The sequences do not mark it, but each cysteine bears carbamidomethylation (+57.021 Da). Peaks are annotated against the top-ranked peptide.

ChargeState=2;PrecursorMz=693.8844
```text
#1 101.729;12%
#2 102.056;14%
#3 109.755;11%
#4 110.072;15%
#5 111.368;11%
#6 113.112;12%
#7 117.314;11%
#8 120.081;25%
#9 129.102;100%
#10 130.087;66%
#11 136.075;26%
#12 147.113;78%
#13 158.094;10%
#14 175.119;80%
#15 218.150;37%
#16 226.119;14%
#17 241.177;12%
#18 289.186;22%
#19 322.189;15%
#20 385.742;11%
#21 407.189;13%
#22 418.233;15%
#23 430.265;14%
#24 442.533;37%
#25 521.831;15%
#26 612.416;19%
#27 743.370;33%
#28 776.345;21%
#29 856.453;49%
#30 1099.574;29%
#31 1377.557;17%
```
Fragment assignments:
ion	m/z
y1 +K	147.113
y2 +A	218.150
y3 +A	289.186
y4 +E	418.233
b7	743.370
b8 +I	856.453
y1-H2O	129.102
y1-NH3	130.087
immonium E	102.056
ID: IGASREEIIEAAK [0.99]
Molecular formula: C59H103N17O21
Calculated mass: 1385.7514 Da
Matched intensity: 49%
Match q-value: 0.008
Measured neutral mass: 1385.754 Da

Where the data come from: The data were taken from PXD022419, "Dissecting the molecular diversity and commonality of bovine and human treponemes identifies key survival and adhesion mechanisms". Recorded for this sample: material: cell pellet. Digestion protease: trypsin. Source instrument: Q Exactive.